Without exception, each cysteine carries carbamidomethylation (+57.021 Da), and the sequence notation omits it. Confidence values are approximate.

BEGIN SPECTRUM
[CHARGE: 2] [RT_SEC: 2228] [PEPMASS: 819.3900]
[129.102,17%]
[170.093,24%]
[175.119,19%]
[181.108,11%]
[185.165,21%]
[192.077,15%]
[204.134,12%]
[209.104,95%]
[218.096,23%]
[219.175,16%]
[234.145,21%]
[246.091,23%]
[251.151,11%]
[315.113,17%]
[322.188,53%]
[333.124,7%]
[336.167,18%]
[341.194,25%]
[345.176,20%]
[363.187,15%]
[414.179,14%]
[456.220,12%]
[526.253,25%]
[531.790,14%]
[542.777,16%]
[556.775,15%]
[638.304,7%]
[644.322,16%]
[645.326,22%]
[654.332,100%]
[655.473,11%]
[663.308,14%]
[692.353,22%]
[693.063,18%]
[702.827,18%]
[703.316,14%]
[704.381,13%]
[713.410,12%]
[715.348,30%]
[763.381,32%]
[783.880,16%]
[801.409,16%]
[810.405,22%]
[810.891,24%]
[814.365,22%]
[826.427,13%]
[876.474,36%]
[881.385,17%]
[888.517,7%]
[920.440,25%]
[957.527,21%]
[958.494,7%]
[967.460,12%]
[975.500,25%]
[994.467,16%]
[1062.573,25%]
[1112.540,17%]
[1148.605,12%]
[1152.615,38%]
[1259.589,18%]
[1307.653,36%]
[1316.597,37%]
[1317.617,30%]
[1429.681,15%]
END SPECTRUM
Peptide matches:
- AHLGHQLSMHYESK [90%]
Mods: none; Formula: C71H108N22O21S; Precursor error: -7.7 ppm; Bonds covered: 10 of 13; Protein's organism: Homo sapiens; Neutral mass: 1636.765 Da; Residues the ladder does not order: H5-Q6, S8-M9, S13-K14
Assignments:
ion	m/z
y1-H2O	129.102
a2	181.108
b2	209.104
y2	234.145
internal HL	251.151
b3	322.188
y3-H2O	345.176
y3	363.187
y4	526.253
b10++	556.775
b11++	638.304
b6	644.322
y5	663.308
b12++	702.827
y12++	715.348
y13++	783.880
p-NH3++	810.891
b8-H2O	826.427
y7	881.385
y8	994.467
b10	1112.540
y10	1259.589
y11	1316.597
y12	1429.681

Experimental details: The sample derives from Homo sapiens. Sample details: run type: fraction series; strain: HEK293; material: cells; dose: 250 µg peptide; fraction: 06. The digest was prepared with trypsin. Fragmentation used: HCD.